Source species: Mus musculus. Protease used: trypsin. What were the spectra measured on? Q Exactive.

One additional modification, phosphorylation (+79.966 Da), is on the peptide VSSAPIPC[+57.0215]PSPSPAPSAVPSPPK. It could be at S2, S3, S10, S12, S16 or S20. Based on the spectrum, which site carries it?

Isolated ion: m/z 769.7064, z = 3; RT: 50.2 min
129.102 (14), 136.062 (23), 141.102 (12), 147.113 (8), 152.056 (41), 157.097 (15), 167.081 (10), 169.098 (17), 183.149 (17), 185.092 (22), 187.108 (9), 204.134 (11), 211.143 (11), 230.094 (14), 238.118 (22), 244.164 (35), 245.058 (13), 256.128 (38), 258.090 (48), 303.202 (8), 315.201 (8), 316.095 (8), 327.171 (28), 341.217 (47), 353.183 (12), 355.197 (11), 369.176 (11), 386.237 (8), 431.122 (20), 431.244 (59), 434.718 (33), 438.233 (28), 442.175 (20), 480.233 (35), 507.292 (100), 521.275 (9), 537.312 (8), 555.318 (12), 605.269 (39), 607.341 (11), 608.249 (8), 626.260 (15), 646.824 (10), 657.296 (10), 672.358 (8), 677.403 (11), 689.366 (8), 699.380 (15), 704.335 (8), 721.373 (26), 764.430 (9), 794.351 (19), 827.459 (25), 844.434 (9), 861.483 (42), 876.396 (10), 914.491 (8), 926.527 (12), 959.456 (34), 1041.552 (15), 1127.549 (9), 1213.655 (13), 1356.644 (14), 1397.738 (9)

The site is S20, and the peptide is written VSSAPIPC[+57.0215]PSPSPAPSAVPS[+79.9663]PPK. It is S20, and not S16, that fits y5 at 605.269 and y6 at 704.335. There is a fit between y9(2+) at 480.233, y5 at 605.269 and y9 at 959.456 and S20, and none between y9(2+) at 480.233, y5 at 605.269 and y9 at 959.456 and S12. The signal assigned to y9(2+) at 480.233, y5 at 605.269 and y9 at 959.456 is compatible with S20 and not with S10.

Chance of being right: 0.99
Labelled peaks: y5-H3PO4 507.292, y9-H3PO4(2+) 431.244, internal PC[+57.0215] 258.090, y3 341.217, y9-H3PO4 861.483, y5 605.269, b3-H2O 256.128, y9(2+) 480.233, y2 244.164, y9 959.456, internal PS 185.092, internal PC[+57.0215]PS 442.175, internal PI-CO 183.149, b2-H2O 169.098, internal PS-CO 157.097, internal PC[+57.0215]PSPS 626.260, y15-H3PO4(2+) 699.380, y1-H2O 129.102, internal PC[+57.0215]-CO 230.094, y13-H3PO4 1213.655, internal PSPA 353.183, b6 555.318, internal PSPS 369.176, y7-H3PO4 677.403, internal PSAV 355.197, internal PI 211.143, internal PS-H2O 167.081, b2 187.108, y11 1127.549, y15-H3PO4 1397.738, y8-H3PO4 764.430, y1 147.113, y6 704.335